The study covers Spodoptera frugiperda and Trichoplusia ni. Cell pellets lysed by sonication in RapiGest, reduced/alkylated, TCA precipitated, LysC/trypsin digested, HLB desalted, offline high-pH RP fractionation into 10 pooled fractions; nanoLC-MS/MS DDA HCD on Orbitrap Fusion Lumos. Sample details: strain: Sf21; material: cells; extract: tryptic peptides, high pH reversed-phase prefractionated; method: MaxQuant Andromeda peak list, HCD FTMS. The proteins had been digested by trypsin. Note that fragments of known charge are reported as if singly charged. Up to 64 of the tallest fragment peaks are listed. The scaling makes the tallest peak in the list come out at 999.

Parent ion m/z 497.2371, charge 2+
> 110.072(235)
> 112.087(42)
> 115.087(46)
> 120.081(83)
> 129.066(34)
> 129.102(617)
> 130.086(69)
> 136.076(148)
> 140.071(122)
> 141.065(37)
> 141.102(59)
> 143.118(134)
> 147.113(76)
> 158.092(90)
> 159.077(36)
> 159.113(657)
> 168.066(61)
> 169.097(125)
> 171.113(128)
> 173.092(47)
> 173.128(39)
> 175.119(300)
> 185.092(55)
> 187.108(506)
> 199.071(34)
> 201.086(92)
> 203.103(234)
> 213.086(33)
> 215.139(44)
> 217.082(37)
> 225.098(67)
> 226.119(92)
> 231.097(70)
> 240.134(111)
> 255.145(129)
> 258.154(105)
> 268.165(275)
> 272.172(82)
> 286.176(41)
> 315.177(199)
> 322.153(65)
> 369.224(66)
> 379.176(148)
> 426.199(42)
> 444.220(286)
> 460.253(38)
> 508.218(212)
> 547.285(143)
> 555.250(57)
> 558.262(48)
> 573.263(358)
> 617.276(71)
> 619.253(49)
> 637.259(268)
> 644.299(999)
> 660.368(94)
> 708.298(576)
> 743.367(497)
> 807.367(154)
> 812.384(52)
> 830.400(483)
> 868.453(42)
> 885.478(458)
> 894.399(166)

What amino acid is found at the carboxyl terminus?
It is arginine (R).

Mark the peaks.
175.119 -> y1 +R | 322.153 -> y2 +M(ox) | 379.176 -> y3 +G | 508.218 -> y4 +E | 637.259 -> y5 +E | 708.298 -> y6 +A | 807.367 -> y7 +V | 894.399 -> y8 +S | 187.108 -> b2 +VS | 286.176 -> b3 +V | 158.092 -> y1-NH3 | 258.154 -> y2-CH4SO | 315.177 -> y3-CH4SO | 444.220 -> y4-CH4SO | 573.263 -> y5-CH4SO | 619.253 -> y5-H2O | 644.299 -> y6-CH4SO | 743.367 -> y7-CH4SO | 830.400 -> y8-CH4SO | 169.097 -> b2-H2O | 268.165 -> b3-H2O | 159.113 -> a2 | 112.087 -> Imm-R-NH3

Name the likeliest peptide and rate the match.
VSVAEEGM(ox)R
Confidence in the match: 0.99
Alternative assignments: n/a

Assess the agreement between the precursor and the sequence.
The calculated value is m/z 497.2371, and the resulting error is 0.0 ppm.

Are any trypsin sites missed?
There are none.